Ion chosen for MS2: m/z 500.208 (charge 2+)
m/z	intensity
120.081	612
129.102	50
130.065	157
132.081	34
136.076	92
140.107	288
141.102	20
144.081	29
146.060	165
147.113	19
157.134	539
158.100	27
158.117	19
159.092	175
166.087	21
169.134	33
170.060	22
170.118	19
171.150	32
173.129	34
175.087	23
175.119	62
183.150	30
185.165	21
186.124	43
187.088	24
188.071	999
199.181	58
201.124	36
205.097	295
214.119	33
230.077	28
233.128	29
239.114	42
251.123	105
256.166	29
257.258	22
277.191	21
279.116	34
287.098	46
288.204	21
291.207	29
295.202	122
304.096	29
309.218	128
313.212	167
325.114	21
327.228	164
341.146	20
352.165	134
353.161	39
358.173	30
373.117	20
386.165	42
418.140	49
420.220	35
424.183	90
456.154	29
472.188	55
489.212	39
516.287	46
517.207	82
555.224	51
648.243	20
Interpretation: MGDNVMFW [fair]
Neutral mass: 998.401 Da
Annotated peaks: y1 205.097 | y2 352.165 | b3 304.096 | b4 418.140 | b5 517.207 | b6 648.243 | y1-H2O 187.088 | a5 489.212 | internal GDN 287.098 | internal GDNV 386.165 | imm F 120.081 | imm W 159.092

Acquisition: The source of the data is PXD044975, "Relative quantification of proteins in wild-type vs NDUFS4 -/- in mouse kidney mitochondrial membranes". Species of origin: Mus musculus. Sample details: material: kidney mitochondrial membranes; genotype: wild type; health: healthy; time: age 4-5 weeks. Protease used: trypsin. MS/MS on Q Exactive HF, fragmentation by HCD.